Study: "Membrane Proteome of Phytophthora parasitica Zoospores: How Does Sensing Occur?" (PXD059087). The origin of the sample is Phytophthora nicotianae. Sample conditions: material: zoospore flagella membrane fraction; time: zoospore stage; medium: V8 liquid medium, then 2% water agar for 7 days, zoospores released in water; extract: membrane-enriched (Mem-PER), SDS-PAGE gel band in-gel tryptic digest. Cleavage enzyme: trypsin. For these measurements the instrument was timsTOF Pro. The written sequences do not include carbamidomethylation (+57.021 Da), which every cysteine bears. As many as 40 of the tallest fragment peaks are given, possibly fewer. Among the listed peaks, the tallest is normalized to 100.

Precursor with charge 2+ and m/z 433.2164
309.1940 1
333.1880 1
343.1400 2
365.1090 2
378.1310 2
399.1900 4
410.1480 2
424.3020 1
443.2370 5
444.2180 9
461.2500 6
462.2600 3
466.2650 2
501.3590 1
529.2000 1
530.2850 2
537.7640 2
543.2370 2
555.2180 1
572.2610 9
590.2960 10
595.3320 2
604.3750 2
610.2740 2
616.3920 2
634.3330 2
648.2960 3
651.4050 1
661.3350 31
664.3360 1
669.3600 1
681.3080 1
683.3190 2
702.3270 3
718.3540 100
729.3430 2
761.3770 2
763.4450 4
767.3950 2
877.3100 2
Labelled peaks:
- 718.3540: y(6)
- 661.3350: y(5)
- 590.2960: y(4)
- 444.2180: y(3)-NH3
- 461.2500: y(3)
- 333.1880: y(2)
Possible peptides:
  FGAEQWK | near certain
Error: +6.1 ppm | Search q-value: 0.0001 | Protein: Eukaryotic translation initiation factor 3 subunit M (AM587_10012272, W2MJJ7) | Location: 333-339 | Protein's organism: Phytophthora nicotianae